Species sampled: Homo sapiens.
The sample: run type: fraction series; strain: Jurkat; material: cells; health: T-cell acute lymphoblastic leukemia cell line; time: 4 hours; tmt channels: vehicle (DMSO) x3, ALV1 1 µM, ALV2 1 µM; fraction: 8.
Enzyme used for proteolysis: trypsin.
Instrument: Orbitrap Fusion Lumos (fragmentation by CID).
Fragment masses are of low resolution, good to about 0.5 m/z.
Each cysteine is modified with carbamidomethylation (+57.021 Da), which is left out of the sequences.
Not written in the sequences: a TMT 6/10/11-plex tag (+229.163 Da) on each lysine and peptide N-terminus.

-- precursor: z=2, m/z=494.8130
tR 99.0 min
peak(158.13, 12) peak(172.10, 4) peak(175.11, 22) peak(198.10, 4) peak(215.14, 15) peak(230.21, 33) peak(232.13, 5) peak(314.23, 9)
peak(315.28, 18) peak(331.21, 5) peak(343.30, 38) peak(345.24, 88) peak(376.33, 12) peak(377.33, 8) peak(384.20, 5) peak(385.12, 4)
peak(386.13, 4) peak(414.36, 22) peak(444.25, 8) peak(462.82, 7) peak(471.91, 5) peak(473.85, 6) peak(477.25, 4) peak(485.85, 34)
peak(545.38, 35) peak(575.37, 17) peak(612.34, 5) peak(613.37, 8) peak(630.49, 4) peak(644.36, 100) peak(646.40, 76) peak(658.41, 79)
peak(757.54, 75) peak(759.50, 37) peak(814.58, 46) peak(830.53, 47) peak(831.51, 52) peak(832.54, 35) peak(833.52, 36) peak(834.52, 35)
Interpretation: LAMLVGR (near certain, 99%)
PTMs: only the fixed ones | Chemical formula: C41[13C]4H82N11[15N]O10S | Calculated monoisotopic mass: 987.6102 Da | Precursor error: +1.2 ppm | Share of listed intensity explained: 49% | Protein match: Midasin (MDN1, Q9NU22) | Position in protein: 1372-1378
Peak labels:
peak(158.13, 12) [y1-NH3] peak(172.10, 4) [none] peak(175.11, 22) [y1] peak(198.10, 4) [none] peak(215.14, 15) [y2-NH3] peak(230.21, 33) [none] peak(232.13, 5) [y2] peak(314.23, 9) [y3-NH3]
peak(315.28, 18) [a1] peak(331.21, 5) [y3] peak(343.30, 38) [b1] peak(345.24, 88) [none] peak(376.33, 12) [none] peak(377.33, 8) [none] peak(384.20, 5) [none] peak(385.12, 4) [none]
peak(386.13, 4) [none] peak(414.36, 22) [b2] peak(444.25, 8) [y4] peak(462.82, 7) [none] peak(471.91, 5) [none] peak(473.85, 6) [none] peak(477.25, 4) [none] peak(485.85, 34) [precursor-H2O 2+]
peak(545.38, 35) [b3] peak(575.37, 17) [y5] peak(612.34, 5) [none] peak(613.37, 8) [none] peak(630.49, 4) [a4] peak(644.36, 100) [none] peak(646.40, 76) [y6] peak(658.41, 79) [b4]
peak(757.54, 75) [b5] peak(759.50, 37) [none] peak(814.58, 46) [b6] peak(830.53, 47) [none] peak(831.51, 52) [none] peak(832.54, 35) [none] peak(833.52, 36) [none] peak(834.52, 35) [none]